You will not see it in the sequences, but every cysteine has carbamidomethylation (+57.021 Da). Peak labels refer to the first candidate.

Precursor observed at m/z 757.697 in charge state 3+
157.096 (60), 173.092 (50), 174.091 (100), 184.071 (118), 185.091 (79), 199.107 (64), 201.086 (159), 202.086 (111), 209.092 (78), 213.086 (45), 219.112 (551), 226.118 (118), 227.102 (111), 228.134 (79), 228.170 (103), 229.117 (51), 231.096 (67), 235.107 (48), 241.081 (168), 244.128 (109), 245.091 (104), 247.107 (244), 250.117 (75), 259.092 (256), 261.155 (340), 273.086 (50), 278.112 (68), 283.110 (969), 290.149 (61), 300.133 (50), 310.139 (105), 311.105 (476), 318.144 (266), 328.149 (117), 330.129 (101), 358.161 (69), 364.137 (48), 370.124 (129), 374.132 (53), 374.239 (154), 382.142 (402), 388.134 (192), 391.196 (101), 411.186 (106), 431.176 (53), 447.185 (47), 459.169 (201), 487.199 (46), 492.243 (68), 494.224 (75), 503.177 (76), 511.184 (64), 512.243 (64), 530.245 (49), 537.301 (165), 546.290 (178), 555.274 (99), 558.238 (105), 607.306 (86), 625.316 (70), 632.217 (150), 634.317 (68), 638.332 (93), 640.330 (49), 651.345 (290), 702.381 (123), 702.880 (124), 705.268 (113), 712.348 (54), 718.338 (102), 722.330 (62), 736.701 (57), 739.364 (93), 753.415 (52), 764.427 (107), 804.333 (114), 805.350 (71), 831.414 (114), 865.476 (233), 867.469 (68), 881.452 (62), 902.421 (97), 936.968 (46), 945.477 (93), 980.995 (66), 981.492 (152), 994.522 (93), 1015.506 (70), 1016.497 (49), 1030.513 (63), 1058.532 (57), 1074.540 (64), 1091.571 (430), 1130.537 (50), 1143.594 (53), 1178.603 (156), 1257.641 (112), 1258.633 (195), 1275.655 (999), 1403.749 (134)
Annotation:
ion	m/z
y2+	261.16
y3+	374.24
y4+	537.30
y5+	651.35
y6+	764.43
y7+	865.48
y8+	994.52
y9+	1091.57
y9++	546.29
y10+	1178.60
y11+	1275.66
y11++	638.33
y12+	1403.75
y12++	702.38
y16++	945.48
y17++	981.00
b2+	311.11
b3+	382.14
b4+	511.18
y2-NH3+	244.13
y5-NH3+	634.32
y9-NH3+	1074.54
y11-H2O+	1257.64
y11-NH3+	1258.63
y16-NH3++	936.97
b2-CH4SO+	247.11
b3-CH4SO+	318.14
b4-CH4SO+	447.19
b6-CH4SO+	705.27
a2+	283.11
int. PS-CO	157.10
int. AE-CO	173.09
int. PS	185.09
int. PE-CO	199.11
int. AE	201.09
int. PE-H2O	209.09
int. ET-H2O	213.09
int. PE	227.10
int. IN	228.13
int. VK	228.17
int. EV	229.12
int. ET	231.10
int. YA	235.11
int. EE-H2O	241.08
int. NY-CO	250.12
int. EE	259.09
int. NY	278.11
int. PET-H2O	310.14
int. PET	328.15
int. AEE	330.13
int. EEV	358.16
int. EEE-H2O	370.12
int. EEE	388.13
int. INY	391.20
int. PSPE	411.19
int. AEEE	459.17
int. EEEV	487.20
int. TINY	492.24
int. PETIN	555.27
int. PSPETI	625.32
int. PETINY	718.34
y12++ isotope	702.88
y17++ isotope	981.49
Candidates, best first:
#1 M[+15.9949]YAEEEVKPSPETINYLNK (confidence 99%)
Mods: oxidation on M1; Molecular formula: C100H155N23O35S; Calculated monoisotopic mass: 2270.0777 Da; Intensity explained: 76%; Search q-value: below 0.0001; Species: Mytilus edulis; Precursor neutral mass: 2270.069 Da

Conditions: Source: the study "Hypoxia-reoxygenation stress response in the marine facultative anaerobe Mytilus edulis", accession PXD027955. Material from Mytilus edulis was analysed. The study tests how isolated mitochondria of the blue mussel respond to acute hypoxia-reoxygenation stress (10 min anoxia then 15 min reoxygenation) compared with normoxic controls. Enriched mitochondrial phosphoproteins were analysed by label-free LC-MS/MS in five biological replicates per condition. Recorded for this sample: material: digestive gland mitochondria; extract: phosphoprotein enrichment; treatment: hypoxia-reoxygenation (10 min anoxia, 15 min reoxygenation). Protease used: trypsin. MS/MS acquired on Q Exactive.